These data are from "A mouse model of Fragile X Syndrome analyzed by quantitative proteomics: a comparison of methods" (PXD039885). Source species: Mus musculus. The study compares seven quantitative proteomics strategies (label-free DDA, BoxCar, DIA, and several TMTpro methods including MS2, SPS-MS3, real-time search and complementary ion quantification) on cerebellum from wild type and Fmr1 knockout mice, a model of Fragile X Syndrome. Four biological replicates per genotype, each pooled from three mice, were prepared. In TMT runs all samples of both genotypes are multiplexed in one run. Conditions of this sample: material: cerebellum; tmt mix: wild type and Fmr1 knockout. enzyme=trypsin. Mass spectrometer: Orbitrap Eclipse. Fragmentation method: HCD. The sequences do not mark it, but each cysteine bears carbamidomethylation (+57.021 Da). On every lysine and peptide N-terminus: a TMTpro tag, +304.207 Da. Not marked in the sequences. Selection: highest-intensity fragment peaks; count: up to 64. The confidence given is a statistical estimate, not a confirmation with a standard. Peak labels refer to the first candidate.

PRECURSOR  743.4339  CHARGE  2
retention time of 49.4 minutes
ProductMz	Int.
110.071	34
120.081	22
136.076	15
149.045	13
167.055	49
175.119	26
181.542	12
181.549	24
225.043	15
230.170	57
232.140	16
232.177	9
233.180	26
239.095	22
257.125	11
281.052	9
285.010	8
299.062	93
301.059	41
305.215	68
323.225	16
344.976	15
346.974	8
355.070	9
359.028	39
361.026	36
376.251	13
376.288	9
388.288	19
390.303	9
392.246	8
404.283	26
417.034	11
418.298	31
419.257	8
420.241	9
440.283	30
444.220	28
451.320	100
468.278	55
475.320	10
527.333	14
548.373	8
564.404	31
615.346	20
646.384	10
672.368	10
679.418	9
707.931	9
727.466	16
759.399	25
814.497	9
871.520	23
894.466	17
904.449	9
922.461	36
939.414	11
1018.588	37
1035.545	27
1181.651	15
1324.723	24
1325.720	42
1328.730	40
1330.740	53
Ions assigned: {"451.320": "y1 +K", "564.404": "y2 +L", "727.466": "y3 +Y", "814.497": "y4 +S", "871.520": "y5 +G", "1018.588": "y6 +F", "468.278": "b1 +Y", "615.346": "b2 +F", "672.368": "b3 +G", "759.399": "b4 +S", "922.461": "b5 +Y", "1035.545": "b6 +L", "904.449": "b5-H2O", "440.283": "a1", "894.466": "a5", "120.081": "F immonium", "136.076": "Y immonium", "305.215": "intact tag"}
Sequence: YFGSYLK
P(correct): 99%
Mods: only the fixed ones; Chemical formula: C60[13C]14H110N10[15N]4O17; Protein: Serine/threonine-protein kinase 25 (Stk25, Q9Z2W1); Taxon: Mus musculus; Measured neutral mass: 1484.853 Da; Residues the ladder does not order: none